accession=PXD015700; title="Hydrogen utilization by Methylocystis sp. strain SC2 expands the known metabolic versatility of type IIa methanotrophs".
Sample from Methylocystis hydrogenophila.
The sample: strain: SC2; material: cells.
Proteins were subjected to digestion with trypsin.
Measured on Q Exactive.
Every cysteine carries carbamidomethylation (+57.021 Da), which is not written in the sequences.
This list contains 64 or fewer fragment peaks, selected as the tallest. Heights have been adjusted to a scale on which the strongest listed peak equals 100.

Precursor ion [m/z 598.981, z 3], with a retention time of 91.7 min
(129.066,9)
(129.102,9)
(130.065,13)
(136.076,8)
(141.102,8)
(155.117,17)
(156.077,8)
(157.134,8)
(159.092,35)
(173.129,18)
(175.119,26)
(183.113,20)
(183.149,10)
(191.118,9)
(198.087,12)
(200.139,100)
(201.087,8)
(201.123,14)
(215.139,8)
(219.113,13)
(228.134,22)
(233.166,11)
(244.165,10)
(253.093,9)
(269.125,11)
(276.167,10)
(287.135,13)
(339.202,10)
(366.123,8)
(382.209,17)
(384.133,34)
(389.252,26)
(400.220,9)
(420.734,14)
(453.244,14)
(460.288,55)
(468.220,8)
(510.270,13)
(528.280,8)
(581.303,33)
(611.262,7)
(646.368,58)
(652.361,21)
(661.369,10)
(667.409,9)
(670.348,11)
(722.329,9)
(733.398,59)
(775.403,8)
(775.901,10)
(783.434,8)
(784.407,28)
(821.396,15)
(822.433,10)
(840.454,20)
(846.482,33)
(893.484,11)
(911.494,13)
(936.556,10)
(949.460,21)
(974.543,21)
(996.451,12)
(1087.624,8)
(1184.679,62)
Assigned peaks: 200.139 a2; 1184.679 y10; 733.398 y6; 646.368 y5; 460.288 y4; 159.092 W immonium; 384.133 internal-MDH; 846.482 y7; 784.407 y13++; 389.252 y3; 175.119 y1; 228.134 b2; 949.460 b8; 652.361 y11-H2O++; 974.543 y8; 183.113 internal-LS-H2O; 173.129 internal-LS-CO; 821.396 b7; 201.123 internal-LS; 276.167 y2; 339.202 internal-PIQ; 661.369 y11++; 775.901 y13-NH3++; 253.093 internal-DH; 1087.624 y9; 215.139 internal-LT; 775.403 y13-H2O++; 611.262 b5
Candidates: {"NLMDHPIQLSWALTR": 0.99}
Calculated mass: 1793.9247 Da; Bond coverage: 12 of 14; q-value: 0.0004; Precursor neutral mass: 1793.921 Da; Order taken from the database: N1-L2, M3-D4